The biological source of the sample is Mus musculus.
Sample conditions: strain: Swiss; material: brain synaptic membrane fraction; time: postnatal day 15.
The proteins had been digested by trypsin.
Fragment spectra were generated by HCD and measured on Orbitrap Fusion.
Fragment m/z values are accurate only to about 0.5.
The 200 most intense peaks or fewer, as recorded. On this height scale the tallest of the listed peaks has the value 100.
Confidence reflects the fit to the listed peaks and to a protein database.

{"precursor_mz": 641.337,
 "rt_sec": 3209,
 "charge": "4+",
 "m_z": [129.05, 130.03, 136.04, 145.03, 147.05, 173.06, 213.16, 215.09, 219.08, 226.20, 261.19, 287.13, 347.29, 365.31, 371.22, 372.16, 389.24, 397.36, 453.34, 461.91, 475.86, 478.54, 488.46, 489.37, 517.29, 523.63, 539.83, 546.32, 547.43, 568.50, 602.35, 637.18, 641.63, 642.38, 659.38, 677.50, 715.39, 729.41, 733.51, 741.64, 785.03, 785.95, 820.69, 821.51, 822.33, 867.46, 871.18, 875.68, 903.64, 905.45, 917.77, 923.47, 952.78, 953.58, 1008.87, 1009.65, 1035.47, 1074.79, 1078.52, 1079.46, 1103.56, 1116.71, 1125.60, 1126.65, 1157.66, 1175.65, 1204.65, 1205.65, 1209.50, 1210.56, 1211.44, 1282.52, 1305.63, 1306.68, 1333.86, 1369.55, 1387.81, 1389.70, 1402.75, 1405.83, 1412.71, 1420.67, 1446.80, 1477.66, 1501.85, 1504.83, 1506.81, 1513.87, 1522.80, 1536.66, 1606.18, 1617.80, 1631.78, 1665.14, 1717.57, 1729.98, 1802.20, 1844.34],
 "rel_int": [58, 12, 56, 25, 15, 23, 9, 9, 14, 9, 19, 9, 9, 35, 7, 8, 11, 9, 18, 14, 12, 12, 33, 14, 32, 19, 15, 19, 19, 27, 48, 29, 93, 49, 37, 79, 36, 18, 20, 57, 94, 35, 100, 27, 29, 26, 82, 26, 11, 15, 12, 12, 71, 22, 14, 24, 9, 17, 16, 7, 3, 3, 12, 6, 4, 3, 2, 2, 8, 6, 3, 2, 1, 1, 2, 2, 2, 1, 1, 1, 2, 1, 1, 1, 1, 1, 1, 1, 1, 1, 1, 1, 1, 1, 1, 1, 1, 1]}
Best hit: KNATMLYTASQAFLRHPDVAATR
Probability: 0.99
Lower-ranked matches: n/a
Formula: C112H180N34O33S
Calculated monoisotopic mass: 2561.3173 Da
Matched intensity: 51%
Bonds covered: 13 of 22
Order not shown by the fragments: K1-T4, L14-H16, P17-D18, V19-A20, A21-R23
Matched peaks:
* 136.04 = imm Y
* 215.09 = a2
* 226.20 = b2-NH3
* 347.29 = y3
* 365.31 = y7++
* 517.29 = y5
* 523.63 = y14+++
* 546.32 = b5
* 568.50 = y10++
* 637.18 = p-H2O++++
* 659.38 = b6
* 677.50 = y12++
* 729.41 = y7
* 741.64 = y13++
* 785.03 = y14++
* 820.69 = y15++
* 822.33 = b7
* 871.18 = y16++
* 905.45 = b8-H2O
* 917.77 = b16++
* 923.47 = b8
* 952.78 = y17++
* 1008.87 = y18++
* 1074.79 = y19++
* 1209.50 = b11
* 1210.56 = b11 isotope
* 1282.52 = y11